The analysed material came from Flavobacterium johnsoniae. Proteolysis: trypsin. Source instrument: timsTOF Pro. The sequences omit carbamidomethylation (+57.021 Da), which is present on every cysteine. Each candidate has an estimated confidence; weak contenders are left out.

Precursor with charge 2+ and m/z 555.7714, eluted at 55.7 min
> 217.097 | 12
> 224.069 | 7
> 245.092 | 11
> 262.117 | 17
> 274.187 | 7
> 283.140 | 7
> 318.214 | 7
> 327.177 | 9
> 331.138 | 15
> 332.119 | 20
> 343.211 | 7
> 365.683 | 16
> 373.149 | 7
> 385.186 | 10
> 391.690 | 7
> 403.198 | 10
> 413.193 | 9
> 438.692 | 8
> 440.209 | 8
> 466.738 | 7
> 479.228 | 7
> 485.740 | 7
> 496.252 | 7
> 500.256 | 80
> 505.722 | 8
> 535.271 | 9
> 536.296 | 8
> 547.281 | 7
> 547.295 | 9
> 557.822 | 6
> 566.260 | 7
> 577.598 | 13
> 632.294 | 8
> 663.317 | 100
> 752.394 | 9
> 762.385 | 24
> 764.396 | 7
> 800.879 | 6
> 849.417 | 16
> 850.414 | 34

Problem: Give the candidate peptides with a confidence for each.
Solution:
  FNSVYPNNR | 99%

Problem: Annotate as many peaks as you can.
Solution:
mz,ion
245.092,b2-NH3
262.117,b2
331.138,b3-H2O
332.119,b3-NH3
500.256,y4
663.317,y5
762.385,y6
849.417,y7

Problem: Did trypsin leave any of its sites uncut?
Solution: It has none.

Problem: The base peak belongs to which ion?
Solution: The signal at m/z 663.317 corresponds to y5, namely the last 5 residues (YPNNR), charge 1+.

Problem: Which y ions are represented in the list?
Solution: y4, y5, y6 and y7.

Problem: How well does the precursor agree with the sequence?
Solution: The theoretical m/z is 555.7700, which gives an error of +2.6 ppm.